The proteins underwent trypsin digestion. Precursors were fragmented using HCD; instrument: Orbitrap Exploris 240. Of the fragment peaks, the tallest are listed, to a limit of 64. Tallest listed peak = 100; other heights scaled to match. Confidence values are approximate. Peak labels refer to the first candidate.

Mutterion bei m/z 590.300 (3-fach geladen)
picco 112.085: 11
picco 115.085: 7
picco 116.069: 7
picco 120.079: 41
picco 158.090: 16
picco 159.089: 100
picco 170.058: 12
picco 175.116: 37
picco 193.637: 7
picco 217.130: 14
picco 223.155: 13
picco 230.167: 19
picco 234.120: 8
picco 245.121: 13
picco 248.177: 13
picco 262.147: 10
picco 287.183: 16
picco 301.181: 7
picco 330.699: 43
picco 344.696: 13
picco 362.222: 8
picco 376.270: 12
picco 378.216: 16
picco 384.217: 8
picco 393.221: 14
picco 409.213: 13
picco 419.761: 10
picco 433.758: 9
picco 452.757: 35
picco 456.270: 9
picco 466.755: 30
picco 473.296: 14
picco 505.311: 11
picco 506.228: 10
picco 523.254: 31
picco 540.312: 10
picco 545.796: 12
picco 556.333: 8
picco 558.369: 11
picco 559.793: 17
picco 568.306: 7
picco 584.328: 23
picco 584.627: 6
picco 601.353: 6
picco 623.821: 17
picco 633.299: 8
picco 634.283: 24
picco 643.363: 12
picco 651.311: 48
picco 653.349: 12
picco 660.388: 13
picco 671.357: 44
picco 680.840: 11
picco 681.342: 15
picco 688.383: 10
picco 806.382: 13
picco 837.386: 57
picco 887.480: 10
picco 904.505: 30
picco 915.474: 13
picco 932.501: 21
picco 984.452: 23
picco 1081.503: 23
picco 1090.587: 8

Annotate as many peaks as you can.
175.12 y1 +R; 262.15 y2 +S; 409.21 y3 +F; 523.25 y4 +N; 651.31 y5 +Q; 837.39 y6 +W; 984.45 y7 +F; 1081.50 y8 +P; 193.64 b1++ +[+229.1629]-R; 473.30 b2 +S; 601.35 b3 +Q; 301.18 b3++; 688.38 b4 +S; 344.70 b4++; 393.22 b5++ +P; 932.50 b6 +F; 466.76 b6++; 559.79 b7++ +W; 623.82 b8++ +Q; 680.84 b9++ +N; 158.09 y1-NH3; 245.12 y2-NH3; 506.23 y4-NH3; 633.30 y5-H2O; 634.28 y5-NH3; 456.27 b2-NH3; 584.33 b3-NH3; 671.36 b4-NH3; 384.22 b5-H2O++; 915.47 b6-NH3; 660.39 a4; 904.51 a6; 584.63 p-NH3+++; 112.09 R-NH3 immonium; 120.08 F immonium; 159.09 W immonium; 230.17 whole tag; 681.34 b9++ iso1

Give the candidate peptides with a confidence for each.
[+229.1629]-RSQSPFWQNFSR, 99%

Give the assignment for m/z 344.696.
The ion b4++ accounts for m/z 344.696: the first 4 residues (RSQS), charge 2+.

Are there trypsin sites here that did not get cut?
The count is 1, after R1.